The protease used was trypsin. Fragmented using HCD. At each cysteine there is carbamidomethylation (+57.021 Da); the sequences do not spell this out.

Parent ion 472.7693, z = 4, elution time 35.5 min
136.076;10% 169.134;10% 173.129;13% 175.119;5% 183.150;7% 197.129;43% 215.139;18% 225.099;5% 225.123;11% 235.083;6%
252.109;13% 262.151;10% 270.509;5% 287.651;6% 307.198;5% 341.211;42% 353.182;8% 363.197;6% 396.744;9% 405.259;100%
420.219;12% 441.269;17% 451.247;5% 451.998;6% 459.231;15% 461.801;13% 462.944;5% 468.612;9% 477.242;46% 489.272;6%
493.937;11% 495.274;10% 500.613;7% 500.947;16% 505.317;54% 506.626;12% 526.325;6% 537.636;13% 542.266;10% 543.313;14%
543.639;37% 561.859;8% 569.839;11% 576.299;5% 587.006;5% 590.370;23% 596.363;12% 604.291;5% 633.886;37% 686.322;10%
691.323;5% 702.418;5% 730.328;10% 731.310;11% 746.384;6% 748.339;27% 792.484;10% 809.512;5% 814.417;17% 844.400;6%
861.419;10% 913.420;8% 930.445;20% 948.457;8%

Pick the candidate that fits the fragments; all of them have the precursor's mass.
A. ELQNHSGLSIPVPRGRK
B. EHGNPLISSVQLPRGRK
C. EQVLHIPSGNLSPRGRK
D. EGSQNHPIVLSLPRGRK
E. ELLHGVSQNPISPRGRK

A fits best.

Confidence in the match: almost certain, 99%
Fragment ions: 169.134 is internal PV-CO; 197.129 is internal PV; 215.139 is a2; 225.099 is internal HS; 225.123 is b2-H2O; 252.109 is internal NH; 270.509 is y7 3+; 307.198 is y5 2+; 353.182 is b3-H2O; 396.744 is y7-NH3 2+; 405.259 is y7 2+; 461.801 is y8 2+; 468.612 is y13 3+; 505.317 is y9 2+; 506.626 is y14 3+; 561.859 is y10 2+; 587.006 is y16 3+; 590.370 is y11 2+; 596.363 is y5-NH3; 633.886 is y12 2+; 691.323 is b6-H2O; 702.418 is y13 2+; 748.339 is b7-H2O; 792.484 is y7-NH3; 809.512 is y7; 861.419 is b8-H2O; 948.457 is b9-H2O